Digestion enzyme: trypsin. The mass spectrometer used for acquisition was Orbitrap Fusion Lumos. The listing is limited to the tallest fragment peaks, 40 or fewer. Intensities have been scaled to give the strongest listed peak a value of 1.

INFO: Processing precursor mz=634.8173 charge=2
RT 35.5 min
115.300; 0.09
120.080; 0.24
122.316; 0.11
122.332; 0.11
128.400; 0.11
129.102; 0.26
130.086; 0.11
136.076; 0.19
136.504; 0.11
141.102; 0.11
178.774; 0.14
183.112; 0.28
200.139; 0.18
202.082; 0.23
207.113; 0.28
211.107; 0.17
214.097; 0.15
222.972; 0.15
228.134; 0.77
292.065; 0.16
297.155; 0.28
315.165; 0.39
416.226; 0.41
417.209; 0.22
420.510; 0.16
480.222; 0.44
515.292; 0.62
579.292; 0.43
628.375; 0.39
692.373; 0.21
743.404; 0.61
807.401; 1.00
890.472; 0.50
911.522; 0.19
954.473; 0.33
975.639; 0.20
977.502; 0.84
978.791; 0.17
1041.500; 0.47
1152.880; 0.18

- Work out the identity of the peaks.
  480.222: y4; 579.292: y5 +V; 692.373: y6 +L; 807.401: y7 +N[Deamidated]; 954.473: y8 +F; 1041.500: y9 +S; 228.134: b2 +IN; 315.165: b3 +S; 416.226: y4-CH4SO; 515.292: y5-CH4SO; 628.375: y6-CH4SO; 743.404: y7-CH4SO; 890.472: y8-CH4SO; 977.502: y9-CH4SO; 211.107: b2-NH3; 297.155: b3-H2O; 200.139: a2; 202.082: int. NS; 120.080: immonium F

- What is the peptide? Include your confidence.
  INSFN[Deamidated]LVTGM[Oxidation]R
Confidence in the match: secure, 99%

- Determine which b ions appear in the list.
  b2 and b3.

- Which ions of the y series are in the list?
  y4, y5, y6, y7, y8 and y9.

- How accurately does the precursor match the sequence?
  That is an error of -2.4 ppm, since the calculated m/z is 634.8188.